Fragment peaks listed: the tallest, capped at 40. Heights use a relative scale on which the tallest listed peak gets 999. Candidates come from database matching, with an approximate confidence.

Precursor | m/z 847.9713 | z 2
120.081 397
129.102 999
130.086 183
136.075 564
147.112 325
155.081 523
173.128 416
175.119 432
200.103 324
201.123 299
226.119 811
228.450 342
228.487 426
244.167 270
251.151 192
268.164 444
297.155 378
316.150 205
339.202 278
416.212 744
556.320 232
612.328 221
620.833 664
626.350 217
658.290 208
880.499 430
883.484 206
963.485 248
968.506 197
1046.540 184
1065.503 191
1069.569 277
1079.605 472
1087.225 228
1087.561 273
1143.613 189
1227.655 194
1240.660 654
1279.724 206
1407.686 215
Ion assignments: 416.212 y_4, 883.484 y_8, 1227.655 y_12, 201.123 b_2, 626.350 b_7, 1279.724 b_13, 173.128 a_2
Peptide call: SLPGLASSVKEPLPQAT
Match confidence: fairly high, 90%
Modified residues: none; Chemical formula: C75H127N19O25; Monoisotopic mass: 1693.9251 Da; Precursor mass error: +1.8 ppm; Intensity explained: 16%; Cleavages seen: 5 of 16; Source protein: Probable ATP-dependent RNA helicase DDX28 (DDX28, Q9NUL7); Species: Homo sapiens; Neutral mass: 1693.928 Da; Order not shown by the fragments: S1-L2, P3-L5, A6-S7, S8-V9, K10-L13, P14-T17

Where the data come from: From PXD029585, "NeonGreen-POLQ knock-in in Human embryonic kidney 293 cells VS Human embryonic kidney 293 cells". Sample: Homo sapiens. Sample details: strain: HEK-293T; material: nuclear extract; extract: mNeonGreen-Trap immunoprecipitation. Digestion enzyme: trypsin. Fragmentation by HCD; spectra measured on Orbitrap Exploris 480.